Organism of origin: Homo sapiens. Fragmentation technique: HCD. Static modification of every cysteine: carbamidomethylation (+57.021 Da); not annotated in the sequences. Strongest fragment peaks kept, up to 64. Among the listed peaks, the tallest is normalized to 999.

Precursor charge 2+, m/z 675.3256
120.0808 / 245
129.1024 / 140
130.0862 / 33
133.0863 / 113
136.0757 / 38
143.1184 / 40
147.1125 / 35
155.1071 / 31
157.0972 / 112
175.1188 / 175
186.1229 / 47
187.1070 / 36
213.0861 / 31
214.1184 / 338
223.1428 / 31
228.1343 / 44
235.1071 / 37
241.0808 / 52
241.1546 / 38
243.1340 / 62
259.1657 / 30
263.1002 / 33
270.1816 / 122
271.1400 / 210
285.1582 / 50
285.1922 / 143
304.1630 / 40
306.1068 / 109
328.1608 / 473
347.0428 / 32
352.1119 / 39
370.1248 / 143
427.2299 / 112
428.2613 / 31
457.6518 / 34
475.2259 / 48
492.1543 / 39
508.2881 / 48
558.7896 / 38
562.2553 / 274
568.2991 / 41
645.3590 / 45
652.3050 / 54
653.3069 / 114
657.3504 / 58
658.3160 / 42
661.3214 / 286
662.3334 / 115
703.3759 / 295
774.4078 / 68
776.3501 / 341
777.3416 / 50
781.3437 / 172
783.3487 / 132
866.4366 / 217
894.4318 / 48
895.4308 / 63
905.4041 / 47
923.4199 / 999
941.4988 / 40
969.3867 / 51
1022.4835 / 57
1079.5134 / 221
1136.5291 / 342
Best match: (+43.01)-AVGGVFDVSNADR
Probability correct: 0.99
Mods: carbamylation on the N-terminus
Molecular formula: C56H88N18O21
Calculated mass: 1348.6371 Da
Explained intensity: 60%
Bonds covered: 9 of 12
Protein: Creatine kinase B-type (CKB, P12277)
Measured neutral mass: 1348.637 Da
Stretches of unproven order: A1-V2, N10-D12
Labelled peaks: y8 = 923.4199 | b4 = 328.1608 | y11 = 1136.5291 | y7 = 776.3501 | b2 = 214.1184 | y6 = 661.3214 | y5 = 562.2553 | imm. F = 120.0808 | y10 = 1079.5134 | b3 = 271.1400 | y1 = 175.1188 | int(VG-CO) = 129.1024 | b5 = 427.2299 | int(VG) = 157.0972 | y9 = 1022.4835 | y4 = 475.2259 | y8-H2O = 905.4041 | a2 = 186.1229 | int(GVF) = 304.1630 | int(FD-CO) = 235.1071 | int(VS) = 187.1070 | int(FD) = 263.1002